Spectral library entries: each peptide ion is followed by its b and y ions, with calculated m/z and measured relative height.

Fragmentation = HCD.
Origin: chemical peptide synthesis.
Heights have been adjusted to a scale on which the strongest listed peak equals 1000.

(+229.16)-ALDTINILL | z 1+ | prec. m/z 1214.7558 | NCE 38
m/z: 245.186 | h: 10 | id: y2
m/z: 301.207 | h: 340 | id: b1
m/z: 414.291 | h: 190 | id: b2
m/z: 529.318 | h: 1000 | id: b3
m/z: 585.397 | h: 10 | id: y5
m/z: 630.366 | h: 520 | id: b4
m/z: 743.450 | h: 220 | id: b5
m/z: 857.493 | h: 500 | id: b6
m/z: 970.577 | h: 60 | id: b7
m/z: 1083.661 | h: 10 | id: b8

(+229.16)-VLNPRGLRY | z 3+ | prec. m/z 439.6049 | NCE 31
m/z: 182.081 | h: 153 | id: y1
m/z: 329.239 | h: 736 | id: b1
m/z: 338.182 | h: 69 | id: y2
m/z: 381.224 | h: 264 | id: y6 2+
m/z: 405.263 | h: 194 | id: b5 2+
m/z: 433.774 | h: 97 | id: b6 2+
m/z: 438.246 | h: 42 | id: y7 2+
m/z: 442.323 | h: 1000 | id: b2
m/z: 451.266 | h: 56 | id: y3
m/z: 490.316 | h: 403 | id: b7 2+
m/z: 494.788 | h: 278 | id: y8 2+
m/z: 508.288 | h: 875 | id: y4
m/z: 556.366 | h: 1000 | id: b3
m/z: 653.418 | h: 28 | id: b4

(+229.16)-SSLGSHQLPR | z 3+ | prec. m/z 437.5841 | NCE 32
m/z: 175.119 | h: 470 | id: y1
m/z: 272.172 | h: 430 | id: y2
m/z: 325.690 | h: 360 | id: y5 2+
m/z: 385.256 | h: 370 | id: y3
m/z: 399.719 | h: 190 | id: b6 2+
m/z: 404.234 | h: 230 | id: b2
m/z: 463.748 | h: 370 | id: b7 2+
m/z: 513.314 | h: 1000 | id: y4
m/z: 574.340 | h: 170 | id: b4
m/z: 650.373 | h: 180 | id: y5
m/z: 661.372 | h: 470 | id: b5
m/z: 794.427 | h: 140 | id: y7

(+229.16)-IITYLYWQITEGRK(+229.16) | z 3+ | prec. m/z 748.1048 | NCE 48
m/z: 295.203 | h: 70 | id: y3 2+
m/z: 343.254 | h: 1000 | id: b1
m/z: 359.724 | h: 20 | id: y4 2+
m/z: 376.276 | h: 520 | id: y1
m/z: 456.338 | h: 490 | id: b2
m/z: 530.819 | h: 20 | id: y7 2+
m/z: 532.377 | h: 20 | id: y2
m/z: 557.386 | h: 670 | id: b3
m/z: 589.398 | h: 190 | id: y3
m/z: 623.859 | h: 30 | id: y8 2+
m/z: 705.391 | h: 30 | id: y9 2+
m/z: 718.441 | h: 50 | id: y4
m/z: 720.449 | h: 510 | id: b4
m/z: 819.489 | h: 100 | id: y5
m/z: 833.533 | h: 360 | id: b5
m/z: 932.573 | h: 60 | id: y6
m/z: 996.597 | h: 120 | id: b6
m/z: 1060.631 | h: 30 | id: y7
m/z: 1246.711 | h: 70 | id: y8
m/z: 1409.774 | h: 50 | id: y9

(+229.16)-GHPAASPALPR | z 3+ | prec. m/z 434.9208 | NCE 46
m/z: 175.119 | h: 130 | id: y1
m/z: 212.629 | h: 90 | id: b2 2+
m/z: 261.155 | h: 60 | id: b3 2+
m/z: 272.172 | h: 160 | id: y2
m/z: 277.176 | h: 20 | id: y5 2+
m/z: 287.192 | h: 480 | id: b1
m/z: 296.674 | h: 40 | id: b4 2+
m/z: 385.256 | h: 50 | id: y3
m/z: 424.251 | h: 1000 | id: b2
m/z: 456.293 | h: 120 | id: y4
m/z: 521.303 | h: 20 | id: b3
m/z: 553.346 | h: 130 | id: y5
m/z: 592.340 | h: 20 | id: b4
m/z: 640.378 | h: 40 | id: y6
m/z: 711.415 | h: 60 | id: y7
m/z: 782.452 | h: 50 | id: y8

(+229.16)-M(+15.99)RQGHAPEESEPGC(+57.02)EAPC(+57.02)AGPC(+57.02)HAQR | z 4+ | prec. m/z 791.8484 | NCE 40
m/z: 175.119 | h: 140 | id: y1
m/z: 303.178 | h: 60 | id: y2
m/z: 374.215 | h: 130 | id: y3
m/z: 384.682 | h: 50 | id: y6 2+
m/z: 413.193 | h: 80 | id: y7 2+
m/z: 448.711 | h: 40 | id: y8 2+
m/z: 463.745 | h: 130 | id: b6 2+
m/z: 511.274 | h: 130 | id: y4
m/z: 528.727 | h: 90 | id: y9 2+
m/z: 576.793 | h: 70 | id: b8 2+
m/z: 577.253 | h: 310 | id: y10 2+
m/z: 641.314 | h: 130 | id: b9 2+
m/z: 671.304 | h: 90 | id: y5
m/z: 684.830 | h: 80 | id: b10 2+
m/z: 749.351 | h: 660 | id: b11 2+
m/z: 768.357 | h: 230 | id: y6
m/z: 825.378 | h: 560 | id: y7
m/z: 826.388 | h: 260 | id: b13 2+
m/z: 855.446 | h: 50 | id: b5
m/z: 896.416 | h: 390 | id: y8
m/z: 906.404 | h: 50 | id: b14 2+
m/z: 926.483 | h: 90 | id: b6
m/z: 970.925 | h: 60 | id: b15 2+
m/z: 1006.444 | h: 50 | id: b16 2+
m/z: 1056.446 | h: 300 | id: y9
m/z: 1153.499 | h: 1000 | id: y10
m/z: 1155.470 | h: 100 | id: y21 2+
m/z: 1224.536 | h: 120 | id: y11

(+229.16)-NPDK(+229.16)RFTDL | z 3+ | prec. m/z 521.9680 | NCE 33
m/z: 132.102 | h: 10 | id: y1
m/z: 247.129 | h: 20 | id: y2
m/z: 344.213 | h: 80 | id: b1
m/z: 457.279 | h: 40 | id: b4 2+
m/z: 504.806 | h: 1000 | id: y6 2+
m/z: 556.293 | h: 510 | id: b3
m/z: 610.845 | h: 50 | id: y8 2+

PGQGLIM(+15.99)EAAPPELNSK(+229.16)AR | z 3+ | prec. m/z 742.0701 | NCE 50
m/z: 155.081 | h: 860 | id: b2
m/z: 175.119 | h: 670 | id: y1
m/z: 246.156 | h: 160 | id: y2
m/z: 283.140 | h: 950 | id: b3
m/z: 340.162 | h: 910 | id: b4
m/z: 345.727 | h: 30 | id: y4 2+
m/z: 402.748 | h: 50 | id: y5 2+
m/z: 453.246 | h: 240 | id: b5
m/z: 459.290 | h: 270 | id: y6 2+
m/z: 523.811 | h: 50 | id: y7 2+
m/z: 566.330 | h: 70 | id: b6
m/z: 572.338 | h: 740 | id: y8 2+
m/z: 603.414 | h: 70 | id: y3
m/z: 620.864 | h: 550 | id: y9 2+
m/z: 656.383 | h: 30 | id: y10 2+
m/z: 690.446 | h: 180 | id: y4
m/z: 804.489 | h: 210 | id: y5
m/z: 917.573 | h: 440 | id: y6
m/z: 971.535 | h: 70 | id: y16 2+
m/z: 1046.616 | h: 250 | id: y7
m/z: 1143.668 | h: 1000 | id: y8
m/z: 1240.721 | h: 630 | id: y9
m/z: 1311.758 | h: 120 | id: y10
m/z: 1382.795 | h: 60 | id: y11

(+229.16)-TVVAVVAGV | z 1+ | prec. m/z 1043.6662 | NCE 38
m/z: 331.218 | h: 410 | id: b1
m/z: 430.286 | h: 600 | id: b2
m/z: 529.355 | h: 670 | id: b3
m/z: 600.392 | h: 1000 | id: b4
m/z: 699.460 | h: 400 | id: b5
m/z: 798.529 | h: 100 | id: b6
m/z: 869.566 | h: 20 | id: b7

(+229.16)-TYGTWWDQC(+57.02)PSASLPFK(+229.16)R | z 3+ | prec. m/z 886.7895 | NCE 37
m/z: 175.119 | h: 290 | id: y1
m/z: 266.692 | h: 20 | id: y2 2+
m/z: 331.218 | h: 360 | id: b1
m/z: 388.753 | h: 220 | id: y4 2+
m/z: 445.295 | h: 80 | id: y5 2+
m/z: 488.811 | h: 60 | id: y6 2+
m/z: 494.281 | h: 250 | id: b2
m/z: 524.329 | h: 70 | id: y7 2+
m/z: 532.377 | h: 30 | id: y2
m/z: 551.303 | h: 230 | id: b3
m/z: 567.845 | h: 20 | id: y8 2+
m/z: 616.372 | h: 640 | id: y9 2+
m/z: 652.350 | h: 780 | id: b4
m/z: 679.445 | h: 30 | id: y3
m/z: 696.387 | h: 240 | id: y10 2+
m/z: 760.416 | h: 340 | id: y11 2+
m/z: 776.498 | h: 580 | id: y4
m/z: 817.930 | h: 130 | id: y12 2+
m/z: 838.430 | h: 940 | id: b5
m/z: 889.582 | h: 130 | id: y5
m/z: 910.969 | h: 120 | id: y13 2+
m/z: 976.614 | h: 250 | id: y6
m/z: 1004.009 | h: 90 | id: y14 2+
m/z: 1024.509 | h: 200 | id: b6
m/z: 1047.651 | h: 150 | id: y7
m/z: 1054.533 | h: 20 | id: y15 2+
m/z: 1083.044 | h: 70 | id: y16 2+
m/z: 1134.683 | h: 200 | id: y8
m/z: 1139.536 | h: 760 | id: b7
m/z: 1164.575 | h: 70 | id: y17 2+
m/z: 1231.736 | h: 1000 | id: y9
m/z: 1242.625 | h: 120 | id: b17 2+
m/z: 1267.594 | h: 210 | id: b8
m/z: 1391.767 | h: 170 | id: y10
m/z: 1427.625 | h: 110 | id: b9
m/z: 1519.825 | h: 80 | id: y11
m/z: 1634.852 | h: 100 | id: y12
m/z: 1820.932 | h: 30 | id: y13